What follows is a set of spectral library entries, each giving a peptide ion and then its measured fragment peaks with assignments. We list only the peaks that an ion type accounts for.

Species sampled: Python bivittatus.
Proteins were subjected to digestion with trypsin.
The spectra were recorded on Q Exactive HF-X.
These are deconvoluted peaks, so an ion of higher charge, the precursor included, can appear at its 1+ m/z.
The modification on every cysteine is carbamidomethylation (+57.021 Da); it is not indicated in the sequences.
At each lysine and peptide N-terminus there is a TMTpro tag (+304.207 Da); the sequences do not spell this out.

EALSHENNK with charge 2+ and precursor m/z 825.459
305.214,4 (cleaved tag)
406.262,1 (a1)
434.257,10 (b1)
451.320,4 (y1)
477.299,1 (a2)
505.294,7 (b2)
565.362,4 (y2)
590.382,2 (a3)
618.378,11 (b3)
679.405,8 (y3)
705.410,8 (b4)
808.447,8 (y4)
814.473,2 (a5)
816.451,3 (precursor-H2O++)
842.469,7 (b5)
943.516,2 (a6)
945.506,7 (y5)
971.511,8 (b6)
1032.540,12 (y6)
1085.557,4 (b7)
1145.620,3 (y7)
1199.591,6 (b8)
1216.662,4 (y8)
1649.907,100 (precursor)
Confidence: confident

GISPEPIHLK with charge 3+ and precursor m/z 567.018
110.072,100 (imm. H)
199.108,4 (internal-PE-CO)
223.155,15 (internal-IH-CO)
227.103,12 (internal-PE)
251.150,18 (internal-IH)
305.215,14 (cleaved tag)
324.156,4 (internal-PEP)
348.203,7 (internal-PIH)
362.236,14 (b1)
447.325,8 (a2)
451.320,78 (y1)
475.320,26 (b2)
534.357,4 (a3)
544.342,23 (b3-H2O)
562.352,61 (b3)
564.405,73 (y2)
641.394,4 (b4-H2O)
701.463,92 (y3)
760.452,17 (a5)
788.448,96 (b5)
814.548,7 (y4)
885.501,12 (b6)
911.600,18 (y5)
970.590,15 (a7)
980.575,3 (b7-H2O)
998.585,31 (b7)
1107.648,3 (a8)
1135.643,7 (b8)
1137.695,6 (y7)
Confidence: confident

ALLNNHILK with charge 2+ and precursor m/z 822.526
110.072,7 (imm. H)
305.214,12 (cleaved tag)
348.257,4 (a1)
376.252,18 (b1)
451.320,29 (y1)
461.340,2 (a2)
489.336,15 (b2)
564.404,28 (y2)
602.420,12 (b3)
677.488,14 (y3)
716.463,10 (b4)
814.014,9 (precursor-NH3++)
814.555,9 (y4)
830.507,13 (b5)
928.591,6 (y5)
939.569,10 (a6)
950.540,3 (b6-NH3)
967.564,30 (b6)
1042.632,8 (y6)
1052.654,3 (a7)
1063.622,2 (b7-NH3)
1080.649,17 (b7)
1155.719,6 (y7)
1176.705,2 (b8-NH3)
1193.732,11 (b8)
1268.801,7 (y8)
1644.043,100 (precursor)
Confidence: confident

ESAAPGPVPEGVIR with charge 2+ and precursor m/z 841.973
158.092,1 (y1-NH3)
175.119,10 (y1)
271.176,2 (y2-NH3)
284.124,3 (internal-PEG)
288.203,1 (y2)
305.214,3 (cleaved tag)
351.203,3 (internal-PGPV)
383.192,4 (internal-VPEG)
406.262,3 (a1)
434.257,12 (b1)
444.293,17 (y4)
496.276,2 (internal-PEGVI)
521.289,8 (b2)
564.331,4 (a3)
574.314,2 (b3-H2O)
577.299,2 (internal-PGPVPE)
592.326,18 (b3)
635.369,4 (a4)
653.362,5 (y6-NH3)
663.363,31 (b4)
670.388,10 (y6)
817.437,4 (b6)
866.509,4 (y8)
923.531,4 (y9)
985.563,2 (a8)
1003.558,5 (y10-NH3)
1013.559,8 (b8)
1020.583,39 (y10)
1091.621,9 (y11)
1162.658,6 (y12)
1249.690,17 (y13)
1682.939,100 (precursor)
Confidence: confident

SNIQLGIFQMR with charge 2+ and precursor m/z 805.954
120.081,9 (imm. F)
158.093,4 (y1-NH3)
175.119,15 (y1)
289.133,4 (y2-NH3)
305.214,9 (cleaved tag)
364.252,3 (a1)
392.247,6 (b1)
434.218,2 (y3)
506.290,8 (b2)
564.259,3 (y4-NH3)
581.287,4 (y4)
591.379,4 (a3)
619.374,9 (b3)
747.433,12 (b4)
751.391,10 (y6)
860.516,8 (b5)
864.476,8 (y7)
917.538,17 (b6)
975.508,2 (y8-NH3)
992.535,10 (y8)
1030.623,7 (b7)
1105.619,6 (y9)
1177.693,3 (b8)
1202.635,2 (y10-NH3)
1219.663,8 (y10)
1610.901,100 (precursor)
Confidence: confident